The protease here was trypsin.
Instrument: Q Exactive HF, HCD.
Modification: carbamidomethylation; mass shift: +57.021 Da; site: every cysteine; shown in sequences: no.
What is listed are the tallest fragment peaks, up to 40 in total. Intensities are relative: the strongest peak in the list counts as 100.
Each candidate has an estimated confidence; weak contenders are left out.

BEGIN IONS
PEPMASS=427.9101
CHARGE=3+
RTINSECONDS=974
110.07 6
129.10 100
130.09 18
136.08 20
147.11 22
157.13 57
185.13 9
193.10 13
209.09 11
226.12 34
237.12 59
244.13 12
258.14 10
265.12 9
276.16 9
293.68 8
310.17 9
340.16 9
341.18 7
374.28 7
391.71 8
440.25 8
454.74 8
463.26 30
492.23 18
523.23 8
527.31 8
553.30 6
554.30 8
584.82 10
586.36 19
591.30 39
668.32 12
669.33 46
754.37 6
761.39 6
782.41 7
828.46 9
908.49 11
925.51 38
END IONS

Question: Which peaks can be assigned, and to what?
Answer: 147.11 -> y1 +K, 374.28 -> y3 +KV, 586.36 -> y5 +PD, 293.68 -> y5^2+, 828.46 -> y8 +GAN, 925.51 -> y9 +P, 463.26 -> y9^2+, 527.31 -> y10^2+ +K, 584.82 -> y11^2+ +D, 129.10 -> y1-H2O, 130.09 -> y1-NH3, 908.49 -> y9-NH3, 454.74 -> y9-NH3^2+, 226.12 -> PGA internal, 340.16 -> PGAN internal, 341.18 -> DKP internal, 440.25 -> PDKV internal

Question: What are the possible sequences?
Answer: IDKPGANPDKVK (very high)

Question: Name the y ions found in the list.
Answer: y1, y3, y5, y8, y9, y10 and y11.

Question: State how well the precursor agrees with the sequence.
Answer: Theoretical m/z 427.9102; mass error -0.3 ppm.